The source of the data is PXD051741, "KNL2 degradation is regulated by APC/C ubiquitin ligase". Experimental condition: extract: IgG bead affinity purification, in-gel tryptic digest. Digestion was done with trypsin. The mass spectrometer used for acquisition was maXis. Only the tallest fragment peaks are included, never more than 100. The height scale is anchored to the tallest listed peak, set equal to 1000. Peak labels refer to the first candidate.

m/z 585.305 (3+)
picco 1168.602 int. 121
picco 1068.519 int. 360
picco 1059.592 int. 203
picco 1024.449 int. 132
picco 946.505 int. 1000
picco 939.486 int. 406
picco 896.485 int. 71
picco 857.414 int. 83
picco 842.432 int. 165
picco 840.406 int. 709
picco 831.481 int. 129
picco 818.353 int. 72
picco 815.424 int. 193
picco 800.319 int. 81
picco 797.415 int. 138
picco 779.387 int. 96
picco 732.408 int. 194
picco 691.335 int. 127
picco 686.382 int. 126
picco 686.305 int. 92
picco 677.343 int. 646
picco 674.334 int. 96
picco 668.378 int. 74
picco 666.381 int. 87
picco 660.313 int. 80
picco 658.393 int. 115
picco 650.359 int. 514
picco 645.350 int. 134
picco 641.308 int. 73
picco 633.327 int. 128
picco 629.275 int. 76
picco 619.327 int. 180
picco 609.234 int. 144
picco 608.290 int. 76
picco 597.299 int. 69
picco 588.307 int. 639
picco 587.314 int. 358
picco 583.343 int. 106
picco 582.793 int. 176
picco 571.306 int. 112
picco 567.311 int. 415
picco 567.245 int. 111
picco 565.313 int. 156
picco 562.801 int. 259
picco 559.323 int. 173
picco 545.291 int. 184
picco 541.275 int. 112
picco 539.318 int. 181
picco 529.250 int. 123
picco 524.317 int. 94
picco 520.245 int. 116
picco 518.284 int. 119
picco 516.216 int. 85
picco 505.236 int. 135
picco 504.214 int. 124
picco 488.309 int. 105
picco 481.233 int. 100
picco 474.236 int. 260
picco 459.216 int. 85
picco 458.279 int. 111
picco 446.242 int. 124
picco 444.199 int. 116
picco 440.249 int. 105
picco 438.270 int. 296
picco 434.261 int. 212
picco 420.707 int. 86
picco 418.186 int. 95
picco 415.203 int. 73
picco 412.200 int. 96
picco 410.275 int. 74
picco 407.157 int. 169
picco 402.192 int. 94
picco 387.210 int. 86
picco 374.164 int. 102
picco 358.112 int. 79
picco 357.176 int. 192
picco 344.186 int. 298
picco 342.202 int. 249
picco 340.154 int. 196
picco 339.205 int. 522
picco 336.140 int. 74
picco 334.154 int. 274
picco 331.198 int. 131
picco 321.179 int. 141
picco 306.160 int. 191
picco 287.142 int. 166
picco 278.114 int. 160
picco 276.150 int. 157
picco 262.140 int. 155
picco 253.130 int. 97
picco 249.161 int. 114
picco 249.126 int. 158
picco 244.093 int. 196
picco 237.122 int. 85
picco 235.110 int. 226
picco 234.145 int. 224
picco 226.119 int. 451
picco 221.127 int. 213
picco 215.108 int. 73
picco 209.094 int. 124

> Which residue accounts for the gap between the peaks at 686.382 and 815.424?
Difference 129.042, in line with glutamate (E) (residue mass 129.043).

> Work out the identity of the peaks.
234.15 y2
321.18 y3
434.26 y4
677.34 y6
840.41 y7
420.71 y7^2
939.49 y8
1068.52 y9
249.13 b2
474.24 b4
587.31 b5
686.38 b6
815.42 b7
545.29 y5-H2O
660.31 y6-NH3
412.20 y7-NH3^2
668.38 b6-H2O
797.42 b7-H2O
896.49 b8-H2O
221.13 a2
446.24 a4
559.32 a5
658.39 a6
339.21 internal PQL
342.20 internal LVE
357.18 internal NEL
407.16 internal YNE
438.27 internal PQLV
440.25 internal TPQL
567.31 internal PQLVE
666.38 internal PQLVEV

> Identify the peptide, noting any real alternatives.
FTPQLVEVYNELSSK
Conf.: 0.99

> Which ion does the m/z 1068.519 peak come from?
You are looking at y9 at m/z 1068.519, which corresponds to the last 9 residues (EVYNELSSK), charge 1+.